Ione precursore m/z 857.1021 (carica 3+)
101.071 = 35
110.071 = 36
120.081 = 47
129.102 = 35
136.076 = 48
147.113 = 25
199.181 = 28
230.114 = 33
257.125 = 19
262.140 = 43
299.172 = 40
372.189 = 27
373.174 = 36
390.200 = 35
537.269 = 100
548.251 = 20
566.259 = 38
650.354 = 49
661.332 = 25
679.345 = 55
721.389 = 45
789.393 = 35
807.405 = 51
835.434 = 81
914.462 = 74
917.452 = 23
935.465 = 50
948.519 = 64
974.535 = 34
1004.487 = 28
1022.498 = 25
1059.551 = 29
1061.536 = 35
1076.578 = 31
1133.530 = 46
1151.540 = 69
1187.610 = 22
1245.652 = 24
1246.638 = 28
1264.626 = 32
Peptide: EAVEHLQQSELTQQLNALFQDK
Estimated confidence: secure, 99%
Modifications: none | Chemical formula: C111H177N31O39 | Bond coverage: 16 of 21 | Residues whose order the peaks leave open: E1-H5, T12-Q13
Annotation: 101.071 = immonium Q | 110.071 = immonium H | 120.081 = immonium F | 129.102 = y1-H2O | 147.113 = y1 | 230.114 = int TQ | 257.125 = int QQ | 262.140 = y2 | 299.172 = int LNA | 372.189 = y3-H2O | 373.174 = y3-NH3 | 390.200 = y3 | 537.269 = y4 | 548.251 = b5-H2O | 566.259 = b5 | 650.354 = y5 | 661.332 = b6-H2O | 679.345 = b6 | 721.389 = y6 | 789.393 = b7-H2O | 807.405 = b7 | 835.434 = y7 | 917.452 = b8-H2O | 935.465 = b8 | 948.519 = y8 | 1004.487 = b9-H2O | 1022.498 = b9 | 1059.551 = y9-NH3 | 1076.578 = y9 | 1133.530 = b10-H2O | 1151.540 = b10 | 1187.610 = y10-NH3 | 1264.626 = b11

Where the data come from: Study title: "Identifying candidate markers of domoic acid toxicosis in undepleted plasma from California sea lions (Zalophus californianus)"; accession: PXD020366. Material from Zalophus californianus was analysed. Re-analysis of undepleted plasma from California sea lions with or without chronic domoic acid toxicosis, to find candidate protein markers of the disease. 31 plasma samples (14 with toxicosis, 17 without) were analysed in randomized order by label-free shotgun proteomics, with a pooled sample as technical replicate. The sample: material: plasma, undepleted. enzyme=trypsin. Mass spectrometer used: Orbitrap Fusion Lumos.